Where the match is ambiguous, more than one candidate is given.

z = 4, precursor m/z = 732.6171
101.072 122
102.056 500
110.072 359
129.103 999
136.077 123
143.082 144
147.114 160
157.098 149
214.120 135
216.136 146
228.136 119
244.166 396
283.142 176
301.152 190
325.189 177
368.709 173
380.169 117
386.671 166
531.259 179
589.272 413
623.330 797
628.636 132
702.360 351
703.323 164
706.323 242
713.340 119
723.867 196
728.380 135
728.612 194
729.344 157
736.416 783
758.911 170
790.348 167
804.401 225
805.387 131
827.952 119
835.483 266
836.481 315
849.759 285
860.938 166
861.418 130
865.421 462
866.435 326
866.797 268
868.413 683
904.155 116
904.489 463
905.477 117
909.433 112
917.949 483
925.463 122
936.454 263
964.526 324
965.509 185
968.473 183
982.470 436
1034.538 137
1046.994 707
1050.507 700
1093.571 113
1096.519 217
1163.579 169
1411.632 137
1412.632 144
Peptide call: KDDMVNSAGENIHPVQVEEVLNQHPK
Certainty: very likely, 90%
Close rivals: none
Mods: none
Formula: C124H199N37O43S
Calculated mass: 2926.4243 Da
Precursor mass error: +5.1 ppm
Matched intensity: 58%
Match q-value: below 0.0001
Protein: AMP-dependent synthetase/ligase (DEACI_2642, A0A8S0W8Q8)
Taxon: Acididesulfobacillus acetoxydans
Peak annotations: imm Q (101.072); imm E (102.056); imm H (110.072); y1-18 (129.103); y1 (147.114); a2 (216.136); internal NI (228.136); y2 (244.166); internal PVQ (325.189); y6^2 (368.709); internal NQH (380.169); b7-18^2 (386.671); b5 (589.272); y5 (623.330); b13^2 (706.323); y6 (736.416); y13^2 (758.911); b7 (790.348); y7 (835.483); b23^3 (849.759); b16^2 (868.413); b17-17^2 (909.433); b17^2 (917.949); y8 (964.526); b18^2 (982.470); b19^2 (1046.994); y9 (1093.571); b20^2 (1096.519); b13 (1411.632); b13 13C (1412.632)
Probable co-eluting peptide: AAASINAYLNGENR (2+), giving b2 (143.082); b3 (214.120); b4 (301.152); y6 (702.360); y7 (865.421); y8 (936.454); y9 (1050.507)

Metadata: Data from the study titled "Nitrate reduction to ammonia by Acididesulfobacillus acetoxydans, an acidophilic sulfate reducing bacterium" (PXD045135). Origin (species): Acididesulfobacillus acetoxydans. Recorded for this sample: strain: DSM 29876; material: cells; medium: anoxic basal medium with glycerol and yeast extract; time: mid-exponential phase; treatment: sulfate as electron acceptor (20 mM sulfate). Proteolysis was carried out with trypsin. Instrument: Orbitrap Exploris 480; fragmentation: HCD.